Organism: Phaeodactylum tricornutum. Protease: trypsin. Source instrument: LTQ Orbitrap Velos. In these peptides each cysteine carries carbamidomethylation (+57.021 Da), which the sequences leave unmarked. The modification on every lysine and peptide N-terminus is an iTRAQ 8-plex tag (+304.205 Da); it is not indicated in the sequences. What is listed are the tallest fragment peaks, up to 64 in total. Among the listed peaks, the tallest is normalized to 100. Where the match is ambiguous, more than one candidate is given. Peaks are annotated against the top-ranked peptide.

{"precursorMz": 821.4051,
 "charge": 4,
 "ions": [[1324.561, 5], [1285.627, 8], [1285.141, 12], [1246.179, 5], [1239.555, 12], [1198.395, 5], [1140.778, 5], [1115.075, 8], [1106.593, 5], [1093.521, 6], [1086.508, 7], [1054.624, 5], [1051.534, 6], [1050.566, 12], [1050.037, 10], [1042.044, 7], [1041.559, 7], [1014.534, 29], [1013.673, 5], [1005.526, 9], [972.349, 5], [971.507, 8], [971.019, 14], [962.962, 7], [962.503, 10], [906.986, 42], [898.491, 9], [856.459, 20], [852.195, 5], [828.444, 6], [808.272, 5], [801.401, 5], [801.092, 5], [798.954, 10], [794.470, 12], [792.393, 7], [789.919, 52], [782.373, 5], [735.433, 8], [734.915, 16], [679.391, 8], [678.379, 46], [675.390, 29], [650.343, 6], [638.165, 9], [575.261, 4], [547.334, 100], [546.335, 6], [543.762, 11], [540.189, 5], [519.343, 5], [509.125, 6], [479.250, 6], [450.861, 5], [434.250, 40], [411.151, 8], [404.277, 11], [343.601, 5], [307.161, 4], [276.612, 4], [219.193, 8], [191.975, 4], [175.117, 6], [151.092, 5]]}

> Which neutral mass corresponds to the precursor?
The value is 3281.591 Da, the product of (m/z − 1.00728) and 4.

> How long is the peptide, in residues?
A total of 23 residues.

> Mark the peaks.
175.12 y(1) +R | 678.38 y(9)²⁺ | 734.92 y(10)²⁺ +L | 798.95 y(11)²⁺ +Q | 856.46 y(12)²⁺ +D | 906.99 y(13)²⁺ +T | 971.02 y(14)²⁺ +Q | 1014.53 y(15)²⁺ +S | 1050.04 y(16)²⁺ +A | 434.25 b(1) +E | 547.33 b(2) +I | 898.49 y(13)-NH3²⁺ | 962.50 y(14)-NH3²⁺ | 1005.53 y(15)-H2O²⁺ | 828.44 b(5)-H3PO4 | 1086.51 b(7)-H3PO4 | 1324.56 b(9)-H2O | 519.34 a(2) | 509.13 int(PS[Phospho]DE) | 638.17 int(PS[Phospho]DEE)

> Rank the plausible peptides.
  EIPS[Phospho]DEEASQTDQLGSKNETFLR 99%

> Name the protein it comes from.
J domain-containing protein (PHATRDRAFT_49908, B7GC98), residues 478 to 500.

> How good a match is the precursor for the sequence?
The m/z should be 821.4051 in theory, so the error is 0.0 ppm.